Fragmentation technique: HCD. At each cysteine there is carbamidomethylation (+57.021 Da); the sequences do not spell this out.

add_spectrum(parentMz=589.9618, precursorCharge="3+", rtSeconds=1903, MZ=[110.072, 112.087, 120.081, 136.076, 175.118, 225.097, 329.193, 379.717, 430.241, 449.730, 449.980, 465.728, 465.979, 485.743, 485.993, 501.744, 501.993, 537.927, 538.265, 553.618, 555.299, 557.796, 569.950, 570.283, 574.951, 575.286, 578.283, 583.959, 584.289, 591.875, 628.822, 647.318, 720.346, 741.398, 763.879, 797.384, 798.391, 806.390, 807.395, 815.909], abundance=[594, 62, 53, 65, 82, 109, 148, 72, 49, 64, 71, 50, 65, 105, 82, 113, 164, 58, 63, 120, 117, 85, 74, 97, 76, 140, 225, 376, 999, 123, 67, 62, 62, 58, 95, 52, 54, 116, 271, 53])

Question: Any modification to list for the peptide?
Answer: None to report.

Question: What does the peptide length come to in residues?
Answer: 15 residues in total.

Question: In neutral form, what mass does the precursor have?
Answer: Evaluating 3 × (m/z − 1.00728) gives 1766.864 Da.

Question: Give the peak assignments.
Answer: prec-NH3+++ (584.29), H immonium (110.07), prec-H2O+++ (583.96), y14-NH3++ (807.40), y3+ (329.19), y5-NH3+ (555.30), b2+ (225.10), y13-NH3++ (763.88), y1+ (175.12), y7++ (379.72), y11++ (628.82), Y immonium (136.08), R-NH3 immonium (112.09), b12++ (720.35), y7-NH3+ (741.40), F immonium (120.08), y14++ (815.91), b14++ (797.38), y8++ (430.24)

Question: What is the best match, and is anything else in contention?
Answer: HSMRYFSTSVSRPGR
Assignment confidence: near certain

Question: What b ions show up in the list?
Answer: b2, b12 and b14.